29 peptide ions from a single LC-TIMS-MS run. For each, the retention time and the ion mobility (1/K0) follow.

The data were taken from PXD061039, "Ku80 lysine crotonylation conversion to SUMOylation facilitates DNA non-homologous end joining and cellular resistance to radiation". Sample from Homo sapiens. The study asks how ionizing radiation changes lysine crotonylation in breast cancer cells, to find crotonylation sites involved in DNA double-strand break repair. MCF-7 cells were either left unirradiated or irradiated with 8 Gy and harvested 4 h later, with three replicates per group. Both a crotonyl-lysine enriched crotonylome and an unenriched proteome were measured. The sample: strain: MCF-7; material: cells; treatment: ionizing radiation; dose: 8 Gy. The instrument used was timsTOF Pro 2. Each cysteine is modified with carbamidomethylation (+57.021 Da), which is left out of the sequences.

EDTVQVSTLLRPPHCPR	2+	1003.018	32.7	1.234
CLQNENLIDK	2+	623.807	16.7	0.949
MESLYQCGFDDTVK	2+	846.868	39.3	1.051
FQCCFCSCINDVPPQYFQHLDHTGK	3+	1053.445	50.1	1.058
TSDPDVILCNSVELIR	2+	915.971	65.6	1.123
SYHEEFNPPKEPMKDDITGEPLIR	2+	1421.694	37.5	1.353
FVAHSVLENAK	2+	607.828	12.3	0.955
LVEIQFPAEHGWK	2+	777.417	46.2	1.063
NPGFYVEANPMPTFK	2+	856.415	54.4	1.113
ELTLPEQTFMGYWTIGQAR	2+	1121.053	80.5	1.236
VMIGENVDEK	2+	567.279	14.3	0.903
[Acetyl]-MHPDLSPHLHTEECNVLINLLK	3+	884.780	67.9	1.033
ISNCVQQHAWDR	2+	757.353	9.1	1.024
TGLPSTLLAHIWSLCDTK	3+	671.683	76.9	0.866
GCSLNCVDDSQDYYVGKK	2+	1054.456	21.1	1.186
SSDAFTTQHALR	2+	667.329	9.7	0.995
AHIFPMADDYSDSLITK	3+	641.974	52.0	0.852
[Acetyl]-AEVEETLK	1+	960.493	30.5	1.209
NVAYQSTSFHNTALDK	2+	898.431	17.5	1.134
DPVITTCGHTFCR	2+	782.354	19.2	1.065
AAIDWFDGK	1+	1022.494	42.1	1.186
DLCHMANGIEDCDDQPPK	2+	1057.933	29.5	1.184
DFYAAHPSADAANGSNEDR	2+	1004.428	13.2	1.151
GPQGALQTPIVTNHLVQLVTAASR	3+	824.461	69.4	0.980
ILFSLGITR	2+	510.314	54.1	0.872
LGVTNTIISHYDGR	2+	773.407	30.9	1.082
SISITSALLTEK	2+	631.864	48.8	0.985
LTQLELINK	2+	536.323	30.8	0.871
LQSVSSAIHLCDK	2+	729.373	23.4	1.059